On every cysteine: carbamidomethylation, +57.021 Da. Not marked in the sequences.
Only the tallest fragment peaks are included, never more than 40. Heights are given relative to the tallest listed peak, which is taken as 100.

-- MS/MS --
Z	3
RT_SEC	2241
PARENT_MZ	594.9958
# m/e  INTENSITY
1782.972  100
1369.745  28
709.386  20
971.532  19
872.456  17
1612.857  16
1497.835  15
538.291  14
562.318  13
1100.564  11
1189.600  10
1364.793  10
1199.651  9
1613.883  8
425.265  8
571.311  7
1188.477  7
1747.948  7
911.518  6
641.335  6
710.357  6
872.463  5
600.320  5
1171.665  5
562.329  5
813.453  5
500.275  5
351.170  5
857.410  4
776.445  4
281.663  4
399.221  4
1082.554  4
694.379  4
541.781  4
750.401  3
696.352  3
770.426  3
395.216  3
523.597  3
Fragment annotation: y3 +HLR (425.265) | y4 +H (562.318) | y4^2 (281.663) | y5 +F (709.386) | y6 +Y (872.456) | y7 +V (971.532) | y8 +E (1100.564) | y9 +V (1199.651) | y9^2 (600.320) | y11 +GL (1369.745) | y12 +K (1497.835) | y13 +D (1612.857) | y13^3 (538.291) | y14^3 +V (571.311) | b9 (911.518) | y8-H2O (1082.554) | y8-H2O^2 (541.781) | p (1782.972)
Peptide matches:
1) AVDKGLVEVYFHHLR, 99%
Modifications: none | Molecular formula: C83H127N23O21 | Precursor error: +4.4 ppm | Organism: Chryseobacterium nematophagum

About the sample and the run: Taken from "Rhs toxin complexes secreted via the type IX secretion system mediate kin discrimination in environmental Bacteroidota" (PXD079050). Sample: Chryseobacterium nematophagum. Conditions of this sample: material: culture supernatant (secreted proteins); time: overnight culture; extract: TCA precipitation. Cleavage enzyme: trypsin. The data come from timsTOF HT.